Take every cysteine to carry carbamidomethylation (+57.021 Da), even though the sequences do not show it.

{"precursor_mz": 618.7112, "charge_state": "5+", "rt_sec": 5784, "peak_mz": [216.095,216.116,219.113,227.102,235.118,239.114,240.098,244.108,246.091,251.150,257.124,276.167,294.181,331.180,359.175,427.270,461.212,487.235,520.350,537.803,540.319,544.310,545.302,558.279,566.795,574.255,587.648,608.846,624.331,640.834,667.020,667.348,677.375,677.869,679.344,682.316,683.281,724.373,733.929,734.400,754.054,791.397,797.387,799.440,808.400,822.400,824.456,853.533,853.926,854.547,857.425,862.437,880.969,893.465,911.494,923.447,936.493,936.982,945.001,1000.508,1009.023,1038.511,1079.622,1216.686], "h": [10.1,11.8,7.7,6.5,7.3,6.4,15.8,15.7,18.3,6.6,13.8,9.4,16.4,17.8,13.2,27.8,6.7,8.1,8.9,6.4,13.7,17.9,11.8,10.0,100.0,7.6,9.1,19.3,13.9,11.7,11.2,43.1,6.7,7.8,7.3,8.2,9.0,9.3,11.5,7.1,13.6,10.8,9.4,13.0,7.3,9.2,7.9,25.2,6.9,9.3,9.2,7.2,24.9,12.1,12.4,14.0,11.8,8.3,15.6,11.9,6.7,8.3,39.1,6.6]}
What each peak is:
294.18,y2 +FK
520.35,y4 +LL
853.53,y7 +PHV
427.27,y7(2+)
1079.62,y9 +PE
540.32,y9(2+)
1216.69,y10 +H
608.85,y10(2+)
677.38,y11(2+) +H
799.44,y13(2+) +MI
880.97,y14(2+) +Y
587.65,y14(3+)
945.00,y15(2+) +Q
1009.02,y16(2+) +Q
754.05,y18(3+) +GW
246.09,b3 +GMG
359.18,b4 +I
487.24,b5 +Q
936.49,y15-17(2+)
1000.51,y16-17(2+)
331.18,a4
461.21,HPEP internal
ID: GMGIQQSQGWQQYMIHHPEPHVLLFK
ID confidence: 99%
PTMs: none; Precursor mass error: +1.0 ppm; Explained intensity: 38%; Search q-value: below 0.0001; Species: Nematostella vectensis; Precursor neutral mass: 3088.520 Da; Residues whose order the peaks leave open: G1-G3, Q6-Q8, G9-W10, M14-I15, P18-E19, P20-V22, F25-K26

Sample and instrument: The analysed material came from Nematostella vectensis. The study compares proteomes, especially toxin abundances, across life stages of the sea anemone Nematostella vectensis. Unfertilized eggs (4 replicates) were re-run separately from other stages to avoid carry-over of abundant adult toxins, and one adult female sample was re-run for comparability with the earlier dataset. The proteins underwent trypsin digestion. Mass spectrometer: Q Exactive. Fragmentation method: HCD.